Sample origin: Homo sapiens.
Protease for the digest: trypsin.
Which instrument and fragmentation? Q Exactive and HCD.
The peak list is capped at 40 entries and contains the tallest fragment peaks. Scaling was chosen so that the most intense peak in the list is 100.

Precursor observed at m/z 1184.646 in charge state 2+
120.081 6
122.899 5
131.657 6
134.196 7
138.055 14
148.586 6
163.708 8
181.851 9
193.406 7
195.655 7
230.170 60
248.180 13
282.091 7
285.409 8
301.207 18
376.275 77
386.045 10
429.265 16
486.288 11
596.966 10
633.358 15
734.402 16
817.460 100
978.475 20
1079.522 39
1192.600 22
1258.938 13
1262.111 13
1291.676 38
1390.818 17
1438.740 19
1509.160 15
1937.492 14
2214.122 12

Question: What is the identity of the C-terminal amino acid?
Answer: It is lysine (K).

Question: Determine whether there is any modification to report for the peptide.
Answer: Yes, this peptide has a TMT 6/10/11-plex tag on the N-terminus and a TMT 6/10/11-plex tag on K17.

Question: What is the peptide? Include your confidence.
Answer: [TMT6plex]-AQGFTEDTIVFLPQTDK[TMT6plex]
Confidence: high

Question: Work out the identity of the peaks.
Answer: 376.275: y1 | 817.460: y5 | 1390.818: y10 | 301.207: b1 | 429.265: b2 | 486.288: b3 | 633.358: b4 | 734.402: b5 | 978.475: b7 | 1079.522: b8 | 1192.600: b9 | 1291.676: b10 | 1438.740: b11 | 120.081: imm(F) | 230.170: intact tag

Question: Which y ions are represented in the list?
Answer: y1, y5 and y10.

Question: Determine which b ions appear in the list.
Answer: b1, b2, b3, b4, b5, b7, b8, b9, b10 and b11.